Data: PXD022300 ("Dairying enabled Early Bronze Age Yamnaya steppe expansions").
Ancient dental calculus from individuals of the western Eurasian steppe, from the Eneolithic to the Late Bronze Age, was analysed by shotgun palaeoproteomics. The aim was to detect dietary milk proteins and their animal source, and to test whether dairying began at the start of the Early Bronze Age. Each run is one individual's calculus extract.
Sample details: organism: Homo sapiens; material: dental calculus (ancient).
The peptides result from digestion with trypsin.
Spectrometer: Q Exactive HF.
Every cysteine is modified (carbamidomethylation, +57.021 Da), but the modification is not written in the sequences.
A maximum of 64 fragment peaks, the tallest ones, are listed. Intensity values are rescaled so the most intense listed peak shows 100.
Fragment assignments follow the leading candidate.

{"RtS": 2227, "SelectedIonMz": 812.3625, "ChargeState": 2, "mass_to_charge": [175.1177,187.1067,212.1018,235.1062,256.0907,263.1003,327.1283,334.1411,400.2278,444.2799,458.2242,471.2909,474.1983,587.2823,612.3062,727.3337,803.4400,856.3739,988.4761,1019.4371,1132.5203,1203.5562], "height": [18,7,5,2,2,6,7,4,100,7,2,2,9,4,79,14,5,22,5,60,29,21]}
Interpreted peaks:
* 400.2278 = y3
* 612.3062 = y5
* 1019.4371 = y8
* 1132.5203 = y9
* 856.3739 = y7
* 1203.5562 = y10
* 175.1177 = y1
* 727.3337 = y6
* 474.1983 = b5-H2O
* 263.1003 = b2
* 587.2823 = b6-H2O
* 235.1062 = a2
Call: FDGTALYEDPDPQR (strong, 90%)
PTMs: none
Formula: C71H102N18O26
Error: -6.7 ppm
Backbone bonds with an ion: 9 of 13
Measured neutral mass: 1622.710 Da